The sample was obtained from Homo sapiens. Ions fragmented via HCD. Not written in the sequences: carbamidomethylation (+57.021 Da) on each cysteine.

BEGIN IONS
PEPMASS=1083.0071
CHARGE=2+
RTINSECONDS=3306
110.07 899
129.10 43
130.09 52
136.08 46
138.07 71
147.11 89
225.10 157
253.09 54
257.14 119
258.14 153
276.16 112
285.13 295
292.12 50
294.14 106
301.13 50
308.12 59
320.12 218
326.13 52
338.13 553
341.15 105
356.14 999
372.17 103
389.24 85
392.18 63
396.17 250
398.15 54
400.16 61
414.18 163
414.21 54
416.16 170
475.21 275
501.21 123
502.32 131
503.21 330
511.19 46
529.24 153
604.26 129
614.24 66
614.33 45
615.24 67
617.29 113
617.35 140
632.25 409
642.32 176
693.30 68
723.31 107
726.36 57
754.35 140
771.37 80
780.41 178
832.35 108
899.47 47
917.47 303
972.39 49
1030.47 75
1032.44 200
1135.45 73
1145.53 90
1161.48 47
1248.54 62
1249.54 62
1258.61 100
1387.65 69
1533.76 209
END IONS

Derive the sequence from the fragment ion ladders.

The 2+ precursor ion, m/z 1083.0071, has neutral mass 2164.000 Da.

The y ladder begins at 19.018 (water plus a proton) and is read from the C-terminus:
y1 147.11: +128.09 = K
y2 276.16: +129.05 = E
y3 389.24: +113.08 = L/I
y4 502.32: +113.08 = L/I
y5 617.35: +115.03 = D
y6 780.41: +163.06 = Y
y7 917.47: +137.06 = H
y 1533.76: +616.29 = a stretch that the mass alone does not identify
End of the y ladder to MH+: 631.25 = a stretch that the mass alone does not identify

Take a proton (1.007) as the start and read the b series from the N-terminus:
b 356.14: +355.13 = a stretch that the mass alone does not identify
b 503.21: +147.07 = F
b 632.25: +129.04 = E
b 972.39: +340.14 = a stretch that the mass alone does not identify
b 1135.45: +163.06 = Y
b 1248.54: +113.09 = L/I

Result: {355.13}FE{340.14}YLHYDLLEK, incomplete where a mass is shown. Mass does not tell L from I, so L stands for either.

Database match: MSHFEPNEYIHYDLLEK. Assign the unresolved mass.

The gap of 355.13 is MSH, calculated 355.131.
The gap of 340.14 is PNE, calculated 340.138.
Whole peptide: calculated 2163.994 Da, measured 2164.000.

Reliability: near certain
Fragment matches: 110.07 is imm H, 129.10 is y1-H2O, 130.09 is y1-NH3, 136.08 is imm Y, 147.11 is y1, 225.10 is SH internal, 257.14 is HF-CO internal, 258.14 is y2-H2O, 276.16 is y2, 285.13 is HF internal, 301.13 is HY internal, 338.13 is b3-H2O, 341.15 is EPN internal, 356.14 is b3, 372.17 is SHF internal, 389.24 is y3, 392.18 is YDL internal, 396.17 is HFE-H2O internal, 414.18 is HFE internal, 414.21 is YIH internal, 416.16 is HYD internal, 475.21 is a4, 501.21 is SHFE internal, 502.32 is y4, 503.21 is b4, 529.24 is IHYD internal, 604.26 is a5, 614.24 is b5-H2O, 617.29 is PNEYI internal, 617.35 is y5, 632.25 is b5, 693.30 is b11²⁺, 754.35 is PNEYIH internal, 780.41 is y6, 832.35 is b13²⁺, 899.47 is y7-H2O, 917.47 is y7, 972.39 is b8, 1135.45 is b9, 1248.54 is b10, 1249.54 is b10+i, 1533.76 is y12